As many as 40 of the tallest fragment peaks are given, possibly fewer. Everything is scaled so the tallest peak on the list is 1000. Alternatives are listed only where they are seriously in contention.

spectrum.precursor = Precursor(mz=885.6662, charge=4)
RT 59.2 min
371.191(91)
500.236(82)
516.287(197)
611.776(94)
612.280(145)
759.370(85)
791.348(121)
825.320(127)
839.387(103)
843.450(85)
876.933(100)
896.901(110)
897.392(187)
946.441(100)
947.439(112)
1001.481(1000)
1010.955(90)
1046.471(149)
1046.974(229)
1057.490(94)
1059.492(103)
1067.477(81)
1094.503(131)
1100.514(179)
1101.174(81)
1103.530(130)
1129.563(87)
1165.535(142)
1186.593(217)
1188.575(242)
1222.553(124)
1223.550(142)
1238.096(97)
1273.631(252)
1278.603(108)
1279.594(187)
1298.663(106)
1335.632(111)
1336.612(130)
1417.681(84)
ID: [Carbamidomethyl]-LAEEWDGHAVGLIAEVDC[Carbamidomethyl]TTEGKPLC[Carbamidomethyl]DANGVR (about even) or LAE[Carbamidomethyl]EWDGHAVGLIAEVDC[Carbamidomethyl]TTEGKPLC[Carbamidomethyl]DANGVR (less likely)
The site of the modification is ambiguous.
Precursor neutral mass: 3538.636 Da
Peak labels (first sequence): y5+ at 516.287, y7+ at 791.348, y9+ at 1001.481, y10+ at 1129.563, y11+ at 1186.593, y14++ at 759.370, y15++ at 839.387, y16++ at 896.901, y17++ at 946.441, y18++ at 1010.955, y19++ at 1046.471, b3+ at 371.191, b4+ at 500.236, b10+ at 1165.535, b11+ at 1222.553, b11++ at 611.776, b12+ at 1335.632, y20-NH3++ at 1094.503, y19++ M+1 at 1046.974, b11+ M+1 at 1223.550

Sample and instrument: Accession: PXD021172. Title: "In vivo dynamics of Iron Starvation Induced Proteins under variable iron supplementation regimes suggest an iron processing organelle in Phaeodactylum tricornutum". Sample: Phaeodactylum tricornutum. Conditions of this sample: material: cells. The protease here was trypsin. Instrument for these spectra: Q Exactive Plus.